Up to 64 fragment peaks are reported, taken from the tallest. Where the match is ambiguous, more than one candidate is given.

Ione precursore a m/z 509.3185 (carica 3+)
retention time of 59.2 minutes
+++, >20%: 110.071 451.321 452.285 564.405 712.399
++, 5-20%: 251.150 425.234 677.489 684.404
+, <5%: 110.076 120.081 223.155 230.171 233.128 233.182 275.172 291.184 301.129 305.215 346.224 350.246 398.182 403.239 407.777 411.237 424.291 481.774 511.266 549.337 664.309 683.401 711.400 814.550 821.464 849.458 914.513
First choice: [+304.2071]-FPYHLIK[+304.2071] (0.99)
Intensity explained: 93%
Cleavages seen: 6 of 6
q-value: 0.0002
Protein match: Gametocyte-specific factor 1 (GTSF1, Q8WW33)
Location: 30-36
Neutral mass: 1524.934 Da
Order not fixed by the main ion series: none
What each peak is:
110.071 → immonium H
712.399 → b(3)+
452.285 → b(1)+
564.405 → y(2)+
451.321 → y(1)+
684.404 → a(3)+
677.489 → y(3)+
425.234 → b(4)++
251.150 → internal HL
305.215 → cleaved tag
223.155 → internal HL-CO
424.291 → a(1)+
549.337 → b(2)+
849.458 → b(4)+
407.777 → y(4)++
398.182 → internal PYH
814.550 → y(4)+
120.081 → immonium F
511.266 → internal PYHL
481.774 → b(5)++
821.464 → a(4)+
301.129 → internal YH

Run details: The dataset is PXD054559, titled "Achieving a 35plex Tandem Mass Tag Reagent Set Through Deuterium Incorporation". Source organism: Homo sapiens. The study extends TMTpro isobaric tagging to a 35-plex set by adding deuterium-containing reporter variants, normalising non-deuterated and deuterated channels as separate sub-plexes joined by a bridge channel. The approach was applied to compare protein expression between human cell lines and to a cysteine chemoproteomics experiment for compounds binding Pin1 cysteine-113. Sample details: material: cells. The proteins underwent trypsin digestion. Fragmentation technique: HCD.